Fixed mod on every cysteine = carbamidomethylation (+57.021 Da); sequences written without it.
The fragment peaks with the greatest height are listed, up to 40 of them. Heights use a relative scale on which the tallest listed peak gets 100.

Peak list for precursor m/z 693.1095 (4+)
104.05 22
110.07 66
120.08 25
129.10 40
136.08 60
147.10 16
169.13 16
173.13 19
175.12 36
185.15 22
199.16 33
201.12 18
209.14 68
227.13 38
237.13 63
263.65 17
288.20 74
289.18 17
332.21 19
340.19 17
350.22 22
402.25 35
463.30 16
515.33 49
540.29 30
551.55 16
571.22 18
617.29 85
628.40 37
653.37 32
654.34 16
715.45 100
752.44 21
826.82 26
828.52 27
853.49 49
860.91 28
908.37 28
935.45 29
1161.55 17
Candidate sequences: {"HVIIIM[Oxidation]TDGLHNMGGDPVTVIHDIR": "50%", "HVIIIMTDGLHNM[Oxidation]GGDPVTVIHDIR": "40%"}
Same sequence; the site is what is uncertain.
Observed mass: 2768.409 Da
Annotation, taking the likeliest candidate:
104.05 imm. M
110.07 imm. H
175.12 y_1
209.14 a_2
237.13 b_2
288.20 y_2
332.21 b_3-18
350.22 b_3
463.30 b_4
540.29 y_4
653.37 y_5
752.44 y_6
853.49 y_7
860.91 b_16(2+)

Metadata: Proteolytic enzyme: trypsin. Data were collected on Q Exactive HF-X.